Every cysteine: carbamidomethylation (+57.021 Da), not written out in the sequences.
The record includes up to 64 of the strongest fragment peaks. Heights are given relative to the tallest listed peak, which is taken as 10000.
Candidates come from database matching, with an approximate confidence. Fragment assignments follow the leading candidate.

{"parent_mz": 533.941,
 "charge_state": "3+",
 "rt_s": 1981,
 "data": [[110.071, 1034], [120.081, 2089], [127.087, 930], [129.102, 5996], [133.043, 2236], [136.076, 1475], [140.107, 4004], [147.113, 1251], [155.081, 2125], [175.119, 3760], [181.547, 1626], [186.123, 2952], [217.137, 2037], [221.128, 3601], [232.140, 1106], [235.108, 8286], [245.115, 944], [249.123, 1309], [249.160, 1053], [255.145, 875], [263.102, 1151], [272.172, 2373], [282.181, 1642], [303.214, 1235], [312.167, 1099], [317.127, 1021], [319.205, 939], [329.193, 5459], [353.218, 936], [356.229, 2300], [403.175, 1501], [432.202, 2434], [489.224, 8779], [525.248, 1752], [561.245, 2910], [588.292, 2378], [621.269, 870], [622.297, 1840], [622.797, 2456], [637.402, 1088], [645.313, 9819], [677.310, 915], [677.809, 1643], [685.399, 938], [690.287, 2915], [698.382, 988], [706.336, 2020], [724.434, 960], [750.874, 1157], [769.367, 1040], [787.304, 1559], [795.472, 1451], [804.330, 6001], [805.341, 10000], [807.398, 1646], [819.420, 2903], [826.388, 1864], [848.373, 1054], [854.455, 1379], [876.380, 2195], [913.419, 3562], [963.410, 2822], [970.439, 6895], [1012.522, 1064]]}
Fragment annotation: int PG-CO at 127.087, a2 at 129.102, imm C(cam) at 133.043, int PG at 155.081, y1 at 175.119, int GK at 186.123, y2 at 232.140, y4²⁺ at 245.115, int PK[Propionyl] at 282.181, y3-NH3 at 312.167, int CGV at 317.127, b6²⁺ at 319.205, y3 at 329.193, int APK[Propionyl] at 353.218, b4 at 356.229, y7²⁺ at 403.175, y4 at 489.224, y5 at 588.292, y11²⁺ at 622.797, b6 at 637.402, y6 at 645.313, b7 at 724.434, y14²⁺ at 750.874, b8 at 795.472, y7 at 805.341, y8 at 876.380, y9 at 963.410, b10 at 1012.522
What it could be: {"VGKAPK[Propionyl]SACGVCPGR": 0.90}
Mods: propionylation on K6 | Calculated monoisotopic mass: 1598.8021 Da | Bonds covered: 11 of 14 | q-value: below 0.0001 | From protein: Large ribosomal subunit protein eL34 (RPL34, P49207) | Location: 38-52 | Taxon: Homo sapiens | Neutral mass: 1598.801 Da

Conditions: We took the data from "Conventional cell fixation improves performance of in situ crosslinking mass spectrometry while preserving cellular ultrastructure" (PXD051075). Species in the dataset: Escherichia coli and Homo sapiens. Experimental condition: strain: A549; material: cells; treatment: no fixation; dose: 1 mM labeling reagent; time: 30 min labeling; medium: Ham's F-12K with 10% FBS. The proteins underwent trypsin digestion. Instrument = Orbitrap Eclipse; fragmentation = HCD.